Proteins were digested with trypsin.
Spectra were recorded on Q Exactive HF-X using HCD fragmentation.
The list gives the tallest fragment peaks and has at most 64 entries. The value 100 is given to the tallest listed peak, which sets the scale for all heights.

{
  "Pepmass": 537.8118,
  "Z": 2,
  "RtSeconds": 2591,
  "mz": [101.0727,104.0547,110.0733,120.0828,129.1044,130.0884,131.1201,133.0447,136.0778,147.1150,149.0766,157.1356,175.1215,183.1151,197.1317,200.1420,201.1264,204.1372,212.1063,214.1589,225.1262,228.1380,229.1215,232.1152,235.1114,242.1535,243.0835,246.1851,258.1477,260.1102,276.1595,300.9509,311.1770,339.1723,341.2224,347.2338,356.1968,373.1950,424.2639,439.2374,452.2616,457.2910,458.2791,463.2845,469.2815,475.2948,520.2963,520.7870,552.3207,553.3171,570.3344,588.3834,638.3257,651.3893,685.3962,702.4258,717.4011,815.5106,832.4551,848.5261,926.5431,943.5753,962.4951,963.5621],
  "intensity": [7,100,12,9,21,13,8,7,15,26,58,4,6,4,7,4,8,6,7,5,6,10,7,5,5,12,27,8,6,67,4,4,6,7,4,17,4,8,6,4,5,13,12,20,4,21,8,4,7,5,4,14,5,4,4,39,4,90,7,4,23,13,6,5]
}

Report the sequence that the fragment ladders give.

For precursor m/z 537.8118 and charge 2+: neutral mass 1073.609 Da.

Series: y; read from: C-terminus; start: water plus a proton (19.018):
y1 147.1150: +128.0972 = K
y2 246.1851: +99.0701 = V
y3 347.2338: +101.0487 = T
y4 475.2948: +128.0610 = Q
y5 588.3834: +113.0886 = L/I
y6 702.4258: +114.0424 = N
y7 815.5106: +113.0848 = L/I
y8 943.5753: +128.0647 = Q
Subtract the last y ion from the whole peptide (MH+): 131.04 = M

Series: b; read from: N-terminus; start: a proton (1.007):
b2 260.1102: +259.1029 = a gap (could be C(+57.02) + V, or M + Q, in either order)
b3 373.1950: +113.0848 = L/I

Peptide: MQLNIQTVK | calculated mass: 1073.590 Da. Telling L from I takes more than these masses.

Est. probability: 0.99
Annotation: y1 +K (147.1150), y2 +V (246.1851), y3 +T (347.2338), y4 +Q (475.2948), y5 +I (588.3834), y6 +N (702.4258), y7 +L (815.5106), y8 +Q (943.5753), b2 +MQ (260.1102), b3 +L (373.1950), y1-H2O (129.1044), y1-NH3 (130.0884), y6-NH3 (685.3962), y8-NH3 (926.5431), y8-H2O^2 (463.2845), b2-NH3 (243.0835), a2 (232.1152), internal-TV-H2O (183.1151), internal-LN-CO (200.1420), internal-TV (201.1264), internal-QL-CO (214.1589), internal-LN (228.1380), internal-QL (242.1535), internal-LNI (341.2224), internal-QLN (356.1968), internal-QLNI (469.2815), imm Q (101.0727), imm M (104.0547)